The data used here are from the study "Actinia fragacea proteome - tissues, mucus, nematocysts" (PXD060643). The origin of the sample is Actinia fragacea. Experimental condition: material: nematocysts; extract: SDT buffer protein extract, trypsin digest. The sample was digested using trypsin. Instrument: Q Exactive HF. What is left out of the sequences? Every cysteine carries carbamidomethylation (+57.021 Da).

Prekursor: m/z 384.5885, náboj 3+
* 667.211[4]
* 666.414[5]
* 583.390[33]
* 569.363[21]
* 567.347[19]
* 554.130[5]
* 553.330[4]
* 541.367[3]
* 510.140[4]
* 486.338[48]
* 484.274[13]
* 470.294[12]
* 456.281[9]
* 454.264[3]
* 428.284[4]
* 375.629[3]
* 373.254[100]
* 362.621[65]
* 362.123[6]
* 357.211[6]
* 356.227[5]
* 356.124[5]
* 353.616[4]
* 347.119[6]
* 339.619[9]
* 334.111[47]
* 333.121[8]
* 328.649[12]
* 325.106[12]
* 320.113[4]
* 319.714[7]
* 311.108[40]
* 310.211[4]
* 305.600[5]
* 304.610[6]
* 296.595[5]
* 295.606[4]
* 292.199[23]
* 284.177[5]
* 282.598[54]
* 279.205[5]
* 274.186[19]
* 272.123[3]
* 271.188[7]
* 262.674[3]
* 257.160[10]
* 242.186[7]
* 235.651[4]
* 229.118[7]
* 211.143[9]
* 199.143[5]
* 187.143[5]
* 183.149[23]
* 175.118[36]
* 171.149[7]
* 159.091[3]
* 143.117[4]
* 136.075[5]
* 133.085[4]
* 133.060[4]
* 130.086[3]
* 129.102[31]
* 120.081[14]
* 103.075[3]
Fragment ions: 175.118 is y1, 235.651 is b4²⁺, 242.186 is b2, 257.160 is y2-NH3, 274.186 is y2, 292.199 is y5²⁺, 310.211 is int(VPI), 356.227 is y3-NH3, 357.211 is int(KLD), 373.254 is y3, 456.281 is int(KLDV), 470.294 is b4, 486.338 is y4, 541.367 is a5, 569.363 is b5, 583.390 is y5, 666.414 is b6
Suggested sequence: LKLDVPIVVR [confident, 99%]
Modified residues: none
Theoretical neutral mass: 1150.7438 Da
Intensity explained: 41%
From protein: Succinate--CoA ligase [GDP-forming] subunit beta, mitochondrial (LOC116305138, A0A6P8IUW5)
Neutral mass: 1150.744 Da
Residues whose order the peaks leave open: L1-K2, L3-D4